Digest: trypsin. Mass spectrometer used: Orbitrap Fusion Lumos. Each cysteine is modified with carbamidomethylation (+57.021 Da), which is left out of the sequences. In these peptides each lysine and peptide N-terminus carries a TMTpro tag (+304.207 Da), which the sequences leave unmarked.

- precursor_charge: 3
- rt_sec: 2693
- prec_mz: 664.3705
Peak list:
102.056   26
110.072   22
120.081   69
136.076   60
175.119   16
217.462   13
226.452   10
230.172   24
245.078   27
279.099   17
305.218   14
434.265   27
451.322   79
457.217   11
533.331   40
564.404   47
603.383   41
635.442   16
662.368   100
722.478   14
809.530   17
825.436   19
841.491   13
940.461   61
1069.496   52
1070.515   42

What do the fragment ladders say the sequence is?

The uncharged mass of the precursor at m/z 664.3705 (3+) is 1990.090 Da.

Stepping through the y ions from the C-terminus, beginning from water plus a proton (19.018):
y1 451.322: +432.304 = K(+304.21)
y2 564.404: +113.082 = L/I
y3 635.442: +71.038 = A
y4 722.478: +87.036 = S
Mass difference, last y ion to MH+: 1268.62 = an unassigned stretch

Starting from a proton (1.007), the b series reads from the N-terminus:
b1 434.265: +433.258 = E with the terminal +304.21
b2 533.331: +99.066 = V
b3 662.368: +129.037 = E
b4 825.436: +163.068 = Y
b5 940.461: +115.025 = D
b6 1069.496: +129.035 = E

b 1069.496 plus y 722.478 differs from the neutral mass plus two protons by 200.13 = perhaps L/I + S, or T + V (order unknown)

These steps get as far as EVEYDE{200.13}SALK, leaving the gaps open. Any L could be I.

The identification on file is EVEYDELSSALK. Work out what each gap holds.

Gap 200.13 -> LS (200.116)
Its calculated mass is 1990.076 Da, and the precursor gives 1990.090.

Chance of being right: 99%
What each peak is:
y1	451.32
y2	564.40
y3	635.44
y4	722.48
b1	434.27
b2	533.33
b3	662.37
b4	825.44
b5	940.46
b6	1069.50
int DE	245.08
int YD	279.10
imm E	102.06
imm Y	136.08